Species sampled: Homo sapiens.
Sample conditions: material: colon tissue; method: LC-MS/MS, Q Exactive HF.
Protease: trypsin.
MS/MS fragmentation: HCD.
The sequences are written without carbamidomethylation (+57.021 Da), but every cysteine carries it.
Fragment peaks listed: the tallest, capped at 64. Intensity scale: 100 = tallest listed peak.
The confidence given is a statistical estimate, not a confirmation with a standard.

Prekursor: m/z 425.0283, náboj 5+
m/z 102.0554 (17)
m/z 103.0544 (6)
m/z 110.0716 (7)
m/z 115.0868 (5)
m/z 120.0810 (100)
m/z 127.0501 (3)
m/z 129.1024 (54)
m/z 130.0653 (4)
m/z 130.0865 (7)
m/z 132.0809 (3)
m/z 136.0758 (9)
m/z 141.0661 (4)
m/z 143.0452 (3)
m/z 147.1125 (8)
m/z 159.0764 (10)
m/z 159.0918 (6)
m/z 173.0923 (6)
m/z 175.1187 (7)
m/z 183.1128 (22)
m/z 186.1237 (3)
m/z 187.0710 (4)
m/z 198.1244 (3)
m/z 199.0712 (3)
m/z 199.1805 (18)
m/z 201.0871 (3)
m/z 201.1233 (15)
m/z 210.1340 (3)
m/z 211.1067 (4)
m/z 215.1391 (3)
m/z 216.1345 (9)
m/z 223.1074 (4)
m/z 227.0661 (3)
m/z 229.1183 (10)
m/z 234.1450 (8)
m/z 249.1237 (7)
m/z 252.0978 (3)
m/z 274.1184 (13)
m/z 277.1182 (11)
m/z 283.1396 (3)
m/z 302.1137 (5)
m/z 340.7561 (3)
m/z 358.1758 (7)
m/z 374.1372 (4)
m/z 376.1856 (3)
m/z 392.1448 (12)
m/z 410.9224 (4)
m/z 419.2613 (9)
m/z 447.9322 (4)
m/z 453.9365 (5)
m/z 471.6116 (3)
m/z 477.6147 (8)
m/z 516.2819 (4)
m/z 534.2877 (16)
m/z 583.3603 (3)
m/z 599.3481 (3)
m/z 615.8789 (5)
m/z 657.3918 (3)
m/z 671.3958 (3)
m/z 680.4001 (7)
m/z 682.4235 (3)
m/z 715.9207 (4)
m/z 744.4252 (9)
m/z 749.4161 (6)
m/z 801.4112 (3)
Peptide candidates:
1. EVFEDAAEIRLVSKDGKSK (almost certain)
Modifications: none; Molecular formula: C92H153N25O32; Monoisotopic mass: 2120.1113 Da; Error: -2.9 ppm; Cleavages seen: 10 of 18; Protein: Nucleolin (NCL, P19338); Position in protein: 411-429; Taxon: Homo sapiens; Precursor neutral mass: 2120.105 Da
Peak labels:
120.0810  F immonium
129.1024  y1-H2O
102.0554  a1
534.2877  y5
201.1233  a2
392.1448  internal FED
277.1182  internal FE
229.1183  b2
159.0764  internal DA-CO
216.1345  y2-H2O
419.2613  y4
147.1125  y1
234.1450  y2
477.6147  y13^3+
249.1237  internal FE-CO
358.1758  b3-H2O
130.0865  y1-NH3
680.4001  y12^2+
173.0923  internal AE-CO
749.4161  y7
453.9365  y12^3+
615.8789  y11^2+
187.0710  internal DA
374.1372  internal FED-H2O
410.9224  y11^3+
715.9207  y13^2+
516.2819  y5-H2O
211.1067  b2-H2O
201.0871  internal AE
186.1237  internal GK
210.1340  y4^2+
376.1856  b3
671.3958  y12-H2O^2+